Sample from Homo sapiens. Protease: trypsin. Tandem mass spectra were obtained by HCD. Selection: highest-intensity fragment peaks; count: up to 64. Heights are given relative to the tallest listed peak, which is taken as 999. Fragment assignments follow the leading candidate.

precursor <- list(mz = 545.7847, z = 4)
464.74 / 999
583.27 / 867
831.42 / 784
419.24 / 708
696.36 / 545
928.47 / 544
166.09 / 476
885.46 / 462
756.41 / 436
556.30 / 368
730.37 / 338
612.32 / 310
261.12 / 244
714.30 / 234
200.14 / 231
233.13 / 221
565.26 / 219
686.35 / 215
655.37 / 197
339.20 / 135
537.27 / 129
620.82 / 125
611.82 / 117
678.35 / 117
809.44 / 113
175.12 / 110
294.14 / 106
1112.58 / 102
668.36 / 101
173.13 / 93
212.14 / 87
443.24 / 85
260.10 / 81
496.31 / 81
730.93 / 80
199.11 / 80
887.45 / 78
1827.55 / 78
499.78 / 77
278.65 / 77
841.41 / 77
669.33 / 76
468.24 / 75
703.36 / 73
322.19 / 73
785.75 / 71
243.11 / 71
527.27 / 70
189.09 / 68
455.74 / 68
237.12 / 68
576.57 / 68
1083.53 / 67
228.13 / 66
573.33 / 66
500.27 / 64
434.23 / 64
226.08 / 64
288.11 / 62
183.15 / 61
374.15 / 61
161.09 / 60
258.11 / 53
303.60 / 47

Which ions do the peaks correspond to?
y1 = 175.12; y2 = 322.19; y3 = 419.24; y4 = 556.30; y4²⁺ = 278.65; y5 = 655.37; y6 = 756.41; y7 = 885.46; y7²⁺ = 443.24; y8²⁺ = 499.78; y9 = 1112.58; y10²⁺ = 620.82; y11²⁺ = 686.35; b3 = 339.20; b4 = 468.24; b5 = 583.27; b6 = 696.36; b7 = 809.44; y7-H2O²⁺ = 434.23; y10-H2O²⁺ = 611.82; y10-NH3²⁺ = 612.32; b5-H2O = 565.26; b6-H2O = 678.35; a2 = 183.15; a6 = 668.36; internal-NI-CO = 200.14; internal-NI = 228.13; internal-QN = 243.11; internal-MQ = 260.10; internal-MQN = 374.15

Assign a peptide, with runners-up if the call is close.
PLQEDILMQNIETVHPFR
Match confidence: firm, 99%
Alternatives: nothing close